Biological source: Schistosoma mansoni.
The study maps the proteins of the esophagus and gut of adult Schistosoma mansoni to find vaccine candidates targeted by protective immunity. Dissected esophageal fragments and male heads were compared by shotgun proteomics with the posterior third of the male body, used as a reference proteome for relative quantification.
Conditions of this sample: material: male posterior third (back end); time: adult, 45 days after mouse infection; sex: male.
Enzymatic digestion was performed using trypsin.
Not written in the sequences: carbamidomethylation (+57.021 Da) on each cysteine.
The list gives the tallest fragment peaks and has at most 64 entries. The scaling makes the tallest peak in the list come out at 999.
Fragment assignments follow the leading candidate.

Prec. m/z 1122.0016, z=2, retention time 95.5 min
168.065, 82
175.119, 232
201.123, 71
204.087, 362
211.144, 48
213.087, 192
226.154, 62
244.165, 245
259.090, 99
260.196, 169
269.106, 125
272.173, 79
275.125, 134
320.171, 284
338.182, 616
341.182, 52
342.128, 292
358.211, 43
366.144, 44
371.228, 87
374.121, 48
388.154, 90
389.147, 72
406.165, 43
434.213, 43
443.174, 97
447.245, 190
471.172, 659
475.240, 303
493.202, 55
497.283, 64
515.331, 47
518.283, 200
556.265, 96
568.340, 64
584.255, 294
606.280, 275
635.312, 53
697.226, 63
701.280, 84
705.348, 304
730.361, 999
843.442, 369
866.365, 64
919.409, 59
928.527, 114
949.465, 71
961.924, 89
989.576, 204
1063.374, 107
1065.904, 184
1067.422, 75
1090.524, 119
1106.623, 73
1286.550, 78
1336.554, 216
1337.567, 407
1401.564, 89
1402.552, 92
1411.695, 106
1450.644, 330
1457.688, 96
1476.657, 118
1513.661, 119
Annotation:
260.196,y2
518.283,y4
730.361,y6
843.442,y7
201.123,b2
338.182,b3
475.240,b4
606.280,b5
705.348,b6
371.228,y3-H2O
320.171,b3-H2O
1336.554,b11-CH4SO
447.245,a4
342.128,internal PDE
374.121,internal DEE
389.147,internal CLD
406.165,internal HHM
471.172,internal PDEE
584.255,internal PDEEI
Plausible peptides:
1. SIHHMVCM[Oxidation]CLDIPDEEIK (0.99)
Molecular formula: C93H151N25O31S4
Monoisotopic mass: 2241.9891 Da
Error: -0.2 ppm
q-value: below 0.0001
Measured neutral mass: 2241.989 Da
Order not fixed by the main ion series: S1-I2, C7-D11, P13-D14, I17-K18